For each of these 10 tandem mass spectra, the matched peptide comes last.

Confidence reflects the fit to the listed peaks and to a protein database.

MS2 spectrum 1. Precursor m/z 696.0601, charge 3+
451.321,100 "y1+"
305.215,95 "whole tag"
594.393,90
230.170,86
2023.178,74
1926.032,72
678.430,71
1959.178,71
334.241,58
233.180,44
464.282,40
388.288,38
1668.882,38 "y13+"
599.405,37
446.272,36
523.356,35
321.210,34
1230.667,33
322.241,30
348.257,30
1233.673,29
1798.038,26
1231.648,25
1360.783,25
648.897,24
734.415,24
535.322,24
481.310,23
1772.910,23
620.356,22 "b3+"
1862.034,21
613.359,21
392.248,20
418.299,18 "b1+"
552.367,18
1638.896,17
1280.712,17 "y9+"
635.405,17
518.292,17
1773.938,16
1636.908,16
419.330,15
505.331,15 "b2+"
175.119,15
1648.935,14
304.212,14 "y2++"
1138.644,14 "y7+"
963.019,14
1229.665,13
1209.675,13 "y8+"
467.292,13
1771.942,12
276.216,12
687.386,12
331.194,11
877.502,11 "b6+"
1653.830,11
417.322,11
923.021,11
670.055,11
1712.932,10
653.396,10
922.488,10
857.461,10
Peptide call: [+304.2071]-LSDSVAASSEVERK[+304.2071]
ID confidence: probable
Other possibilities: none found
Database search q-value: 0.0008
Species: Mus musculus
Observed mass: 2085.158 Da

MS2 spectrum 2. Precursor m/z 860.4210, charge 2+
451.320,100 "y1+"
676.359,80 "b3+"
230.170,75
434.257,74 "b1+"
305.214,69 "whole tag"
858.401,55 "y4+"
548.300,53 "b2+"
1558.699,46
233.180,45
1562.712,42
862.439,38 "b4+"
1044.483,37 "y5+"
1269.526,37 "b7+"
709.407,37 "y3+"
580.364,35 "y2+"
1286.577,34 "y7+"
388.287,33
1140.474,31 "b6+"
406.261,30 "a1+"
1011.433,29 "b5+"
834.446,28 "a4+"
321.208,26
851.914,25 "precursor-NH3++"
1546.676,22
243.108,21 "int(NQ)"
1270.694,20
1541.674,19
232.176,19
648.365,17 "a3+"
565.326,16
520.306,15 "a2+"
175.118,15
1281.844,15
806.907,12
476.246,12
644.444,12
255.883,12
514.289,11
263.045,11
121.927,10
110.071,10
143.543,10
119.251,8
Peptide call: [+304.2071]-ENQWC[+45.9877]EEK[+304.2071]
ID confidence: probable
Other possibilities: none found
Species: Mus musculus
Observed mass: 1718.827 Da

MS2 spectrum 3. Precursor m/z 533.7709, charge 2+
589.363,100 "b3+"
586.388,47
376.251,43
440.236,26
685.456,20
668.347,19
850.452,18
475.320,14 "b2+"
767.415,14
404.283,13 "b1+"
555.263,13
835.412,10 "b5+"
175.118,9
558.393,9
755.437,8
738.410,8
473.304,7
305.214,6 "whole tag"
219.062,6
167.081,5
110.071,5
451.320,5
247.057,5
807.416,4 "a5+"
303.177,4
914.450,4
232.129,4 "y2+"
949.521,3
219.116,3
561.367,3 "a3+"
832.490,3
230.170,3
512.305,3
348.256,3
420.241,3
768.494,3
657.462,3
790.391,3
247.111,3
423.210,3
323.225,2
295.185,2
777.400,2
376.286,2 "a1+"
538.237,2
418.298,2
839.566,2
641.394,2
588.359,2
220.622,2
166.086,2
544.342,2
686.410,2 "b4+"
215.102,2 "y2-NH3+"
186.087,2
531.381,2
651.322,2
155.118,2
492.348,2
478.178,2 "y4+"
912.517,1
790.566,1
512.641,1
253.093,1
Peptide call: [+304.2071]-VANPC[+45.9877]VN
ID confidence: probable
Other possibilities: none found
Species: Mus musculus
Observed mass: 1065.527 Da

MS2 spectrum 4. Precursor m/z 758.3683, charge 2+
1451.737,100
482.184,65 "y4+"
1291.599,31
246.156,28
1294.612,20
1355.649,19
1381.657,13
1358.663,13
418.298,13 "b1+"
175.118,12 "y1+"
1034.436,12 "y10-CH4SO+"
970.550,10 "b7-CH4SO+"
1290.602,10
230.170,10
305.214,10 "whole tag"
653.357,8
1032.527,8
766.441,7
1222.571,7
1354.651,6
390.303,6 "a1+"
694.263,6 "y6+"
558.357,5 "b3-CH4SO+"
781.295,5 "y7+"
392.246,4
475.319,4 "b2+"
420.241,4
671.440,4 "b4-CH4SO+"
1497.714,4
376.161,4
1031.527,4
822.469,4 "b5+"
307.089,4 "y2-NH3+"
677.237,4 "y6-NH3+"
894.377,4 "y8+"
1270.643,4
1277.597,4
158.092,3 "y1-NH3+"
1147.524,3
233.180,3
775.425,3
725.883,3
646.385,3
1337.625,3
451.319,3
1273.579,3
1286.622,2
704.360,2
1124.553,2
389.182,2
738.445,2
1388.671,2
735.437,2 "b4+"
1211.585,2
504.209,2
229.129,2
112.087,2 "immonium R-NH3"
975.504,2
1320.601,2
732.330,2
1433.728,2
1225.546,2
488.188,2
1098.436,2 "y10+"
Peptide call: [+304.2071]-LGM[+15.9949]LSPDGTC[+45.9877]R
ID confidence: probable
Other possibilities: none found
Species: Mus musculus
Observed mass: 1514.722 Da

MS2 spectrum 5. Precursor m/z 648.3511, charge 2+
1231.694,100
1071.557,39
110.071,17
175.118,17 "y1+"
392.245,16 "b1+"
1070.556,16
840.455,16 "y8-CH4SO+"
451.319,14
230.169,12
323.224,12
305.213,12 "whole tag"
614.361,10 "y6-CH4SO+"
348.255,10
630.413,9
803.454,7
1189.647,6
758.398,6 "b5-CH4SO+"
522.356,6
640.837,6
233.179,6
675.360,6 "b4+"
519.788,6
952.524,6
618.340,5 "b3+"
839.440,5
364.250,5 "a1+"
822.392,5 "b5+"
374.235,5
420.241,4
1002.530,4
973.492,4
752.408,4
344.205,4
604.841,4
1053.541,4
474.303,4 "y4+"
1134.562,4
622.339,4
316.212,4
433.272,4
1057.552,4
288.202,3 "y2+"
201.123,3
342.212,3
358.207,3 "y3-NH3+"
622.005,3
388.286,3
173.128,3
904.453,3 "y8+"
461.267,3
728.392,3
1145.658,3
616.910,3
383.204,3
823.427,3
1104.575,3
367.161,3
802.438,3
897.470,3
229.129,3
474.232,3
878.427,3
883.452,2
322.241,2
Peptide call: [+304.2071]-SPEGM[+15.9949]VSLR
ID confidence: probable
Other possibilities: none found
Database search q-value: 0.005
Species: Mus musculus
Observed mass: 1294.688 Da

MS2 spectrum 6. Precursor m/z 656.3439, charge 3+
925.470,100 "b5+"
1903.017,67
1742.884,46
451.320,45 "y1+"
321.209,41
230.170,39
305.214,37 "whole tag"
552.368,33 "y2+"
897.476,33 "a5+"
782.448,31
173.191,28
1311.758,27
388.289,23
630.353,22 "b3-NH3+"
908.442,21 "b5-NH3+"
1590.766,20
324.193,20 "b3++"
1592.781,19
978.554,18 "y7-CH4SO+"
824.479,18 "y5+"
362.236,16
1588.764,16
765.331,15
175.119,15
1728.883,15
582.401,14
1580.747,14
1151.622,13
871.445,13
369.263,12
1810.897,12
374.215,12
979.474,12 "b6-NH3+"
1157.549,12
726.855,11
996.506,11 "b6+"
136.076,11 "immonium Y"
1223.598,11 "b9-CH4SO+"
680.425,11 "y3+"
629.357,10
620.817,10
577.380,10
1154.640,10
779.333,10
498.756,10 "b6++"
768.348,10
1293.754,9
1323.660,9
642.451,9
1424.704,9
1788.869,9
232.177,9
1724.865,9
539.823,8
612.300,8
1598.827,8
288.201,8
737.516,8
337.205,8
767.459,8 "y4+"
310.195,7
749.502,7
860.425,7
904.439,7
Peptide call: [+304.2071]-ARDYDAM[+15.9949]GSQTK[+304.2071]
ID confidence: confident
Other possibilities: none found
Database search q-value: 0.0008
Species: Mus musculus
Observed mass: 1966.010 Da

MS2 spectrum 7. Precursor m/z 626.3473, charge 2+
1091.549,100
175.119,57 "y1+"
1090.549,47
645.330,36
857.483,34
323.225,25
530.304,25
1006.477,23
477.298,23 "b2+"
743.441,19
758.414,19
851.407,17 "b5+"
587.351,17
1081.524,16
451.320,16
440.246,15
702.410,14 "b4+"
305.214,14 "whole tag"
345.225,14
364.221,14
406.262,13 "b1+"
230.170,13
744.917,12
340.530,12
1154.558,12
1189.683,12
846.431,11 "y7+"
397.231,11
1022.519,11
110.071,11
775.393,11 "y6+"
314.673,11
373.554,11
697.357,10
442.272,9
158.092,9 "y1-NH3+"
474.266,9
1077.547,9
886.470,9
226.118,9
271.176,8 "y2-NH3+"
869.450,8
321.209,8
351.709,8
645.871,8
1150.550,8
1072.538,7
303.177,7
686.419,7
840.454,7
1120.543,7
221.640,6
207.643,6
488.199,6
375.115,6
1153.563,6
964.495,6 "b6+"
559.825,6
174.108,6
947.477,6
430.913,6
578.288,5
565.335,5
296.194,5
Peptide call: [+304.2071]-TAPQC[+45.9877]LLR
ID confidence: probable
Other possibilities: none found
Species: Mus musculus
Observed mass: 1250.680 Da

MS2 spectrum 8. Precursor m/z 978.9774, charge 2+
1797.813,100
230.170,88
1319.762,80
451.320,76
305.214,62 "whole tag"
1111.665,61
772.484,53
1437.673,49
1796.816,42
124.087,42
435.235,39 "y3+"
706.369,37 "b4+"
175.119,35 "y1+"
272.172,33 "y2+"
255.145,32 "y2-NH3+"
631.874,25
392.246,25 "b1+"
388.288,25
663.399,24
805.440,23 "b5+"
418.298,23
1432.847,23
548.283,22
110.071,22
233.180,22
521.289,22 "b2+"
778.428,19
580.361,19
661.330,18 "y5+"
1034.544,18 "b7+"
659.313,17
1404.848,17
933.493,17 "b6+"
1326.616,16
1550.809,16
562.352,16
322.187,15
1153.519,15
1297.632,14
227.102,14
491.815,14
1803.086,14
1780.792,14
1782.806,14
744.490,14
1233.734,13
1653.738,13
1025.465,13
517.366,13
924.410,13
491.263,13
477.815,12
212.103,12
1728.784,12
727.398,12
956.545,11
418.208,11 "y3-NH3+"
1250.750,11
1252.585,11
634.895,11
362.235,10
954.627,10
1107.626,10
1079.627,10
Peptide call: [+304.2071]-SEGQVQTLC[+45.9877]PEYPR
ID confidence: probable
Other possibilities: none found
Species: Mus musculus
Observed mass: 1955.940 Da

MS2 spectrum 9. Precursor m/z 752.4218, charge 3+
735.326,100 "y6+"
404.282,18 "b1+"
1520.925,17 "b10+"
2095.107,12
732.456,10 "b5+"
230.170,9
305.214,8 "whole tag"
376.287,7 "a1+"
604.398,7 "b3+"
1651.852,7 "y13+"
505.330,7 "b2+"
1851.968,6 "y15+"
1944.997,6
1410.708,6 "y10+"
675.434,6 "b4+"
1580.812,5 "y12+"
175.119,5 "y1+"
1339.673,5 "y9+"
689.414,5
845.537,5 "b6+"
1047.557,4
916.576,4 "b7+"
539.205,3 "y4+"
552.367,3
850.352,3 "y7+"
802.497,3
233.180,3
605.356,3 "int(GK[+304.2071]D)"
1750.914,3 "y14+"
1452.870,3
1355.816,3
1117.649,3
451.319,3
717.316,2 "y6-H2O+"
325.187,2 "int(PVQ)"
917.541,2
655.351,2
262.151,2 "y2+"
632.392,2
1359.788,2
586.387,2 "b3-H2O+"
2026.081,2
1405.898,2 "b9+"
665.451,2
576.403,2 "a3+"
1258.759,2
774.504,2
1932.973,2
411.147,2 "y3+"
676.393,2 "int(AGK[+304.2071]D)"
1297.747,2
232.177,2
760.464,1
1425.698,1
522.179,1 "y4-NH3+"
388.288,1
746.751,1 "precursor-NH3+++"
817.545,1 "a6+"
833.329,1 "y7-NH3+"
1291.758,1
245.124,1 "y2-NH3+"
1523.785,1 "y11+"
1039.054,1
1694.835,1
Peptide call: [+304.2071]-VTVAGLAGK[+304.2071]DPVQC[+45.9877]SR
ID confidence: probable
Other possibilities: none found
Species: Mus musculus
Observed mass: 2254.244 Da

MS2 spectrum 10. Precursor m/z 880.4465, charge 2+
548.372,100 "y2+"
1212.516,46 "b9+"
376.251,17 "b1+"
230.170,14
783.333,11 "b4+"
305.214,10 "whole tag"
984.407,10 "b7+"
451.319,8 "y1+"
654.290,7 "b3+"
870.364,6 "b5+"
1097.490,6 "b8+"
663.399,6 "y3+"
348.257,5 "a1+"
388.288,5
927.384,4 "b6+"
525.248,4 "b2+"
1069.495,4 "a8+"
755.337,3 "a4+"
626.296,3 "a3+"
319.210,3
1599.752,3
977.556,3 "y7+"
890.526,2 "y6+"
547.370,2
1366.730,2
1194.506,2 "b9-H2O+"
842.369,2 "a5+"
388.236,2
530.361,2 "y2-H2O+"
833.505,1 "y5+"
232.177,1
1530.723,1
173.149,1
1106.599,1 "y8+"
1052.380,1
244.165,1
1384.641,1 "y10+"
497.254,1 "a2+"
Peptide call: [+304.2071]-AC[+45.9877]EESGGLDPK[+304.2071]
ID confidence: probable
Other possibilities: none found
Species: Mus musculus
Observed mass: 1758.878 Da

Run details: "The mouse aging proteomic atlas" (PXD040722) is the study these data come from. Taxon: Mus musculus. The peptides result from digestion with trypsin. Instrument of acquisition: Orbitrap Fusion Lumos.